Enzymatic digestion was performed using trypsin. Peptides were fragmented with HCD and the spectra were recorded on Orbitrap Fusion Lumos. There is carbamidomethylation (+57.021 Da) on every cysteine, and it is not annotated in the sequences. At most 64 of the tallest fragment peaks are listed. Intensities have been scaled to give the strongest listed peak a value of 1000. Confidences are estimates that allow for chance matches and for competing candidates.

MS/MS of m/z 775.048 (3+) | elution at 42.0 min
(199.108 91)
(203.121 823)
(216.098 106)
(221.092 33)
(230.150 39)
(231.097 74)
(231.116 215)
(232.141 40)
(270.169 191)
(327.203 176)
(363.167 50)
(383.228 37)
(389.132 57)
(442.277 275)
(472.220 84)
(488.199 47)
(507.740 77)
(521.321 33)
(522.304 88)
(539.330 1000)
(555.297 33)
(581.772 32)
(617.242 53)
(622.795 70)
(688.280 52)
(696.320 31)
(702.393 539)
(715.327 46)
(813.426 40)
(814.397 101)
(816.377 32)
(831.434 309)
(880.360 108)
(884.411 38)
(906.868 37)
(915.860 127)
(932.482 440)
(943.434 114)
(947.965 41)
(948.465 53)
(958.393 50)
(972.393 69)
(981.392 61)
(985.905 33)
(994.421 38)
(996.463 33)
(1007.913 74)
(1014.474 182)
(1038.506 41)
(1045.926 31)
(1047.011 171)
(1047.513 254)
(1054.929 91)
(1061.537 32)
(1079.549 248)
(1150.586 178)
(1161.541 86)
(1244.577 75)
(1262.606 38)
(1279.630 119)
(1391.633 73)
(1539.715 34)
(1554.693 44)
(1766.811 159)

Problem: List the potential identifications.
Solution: MVPTKPMCVEAFTEYPPLGR
How sure: 99%
Other contenders: none

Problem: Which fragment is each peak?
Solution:
- y2, 232.141
- y4, 442.277
- y5, 539.330
- y5 2+, 270.169
- y6, 702.393
- y7, 831.434
- y8, 932.482
- y9, 1079.549
- y10, 1150.586
- y11, 1279.630
- y15, 1766.811
- y16 2+, 947.965
- y18 2+, 1047.011
- b2, 231.116
- b11, 1244.577
- b11 2+, 622.795
- y5-NH3, 522.304
- y7-H2O, 813.426
- y9-H2O, 1061.537
- y11-NH3, 1262.606
- y18-NH3 2+, 1038.506
- a2, 203.121
- internal-PT, 199.108
- internal-TK, 230.150
- internal-TE, 231.097
- internal-PTK, 327.203
- internal-PMC, 389.132
- internal-PMCV, 488.199
- internal-PTKPM, 555.297
- internal-PMCVE, 617.242
- internal-PMCVEA, 688.280
- internal-PTKPMC, 715.327
- y16 2+ iso1, 948.465
- y18 2+ iso1, 1047.513

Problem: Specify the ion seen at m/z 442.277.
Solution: You are looking at y4 at m/z 442.277, which corresponds to the last 4 residues (PLGR), charge 1+.

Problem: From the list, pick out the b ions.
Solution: b2 and b11.

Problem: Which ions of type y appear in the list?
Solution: y2, y4, y5, y6, y7, y8, y9, y10, y11, y15, y16 and y18.

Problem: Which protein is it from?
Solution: Elongation factor 1-alpha (CTHT_0012210, G0S136, Chaetomium thermophilum), residues 403 to 422.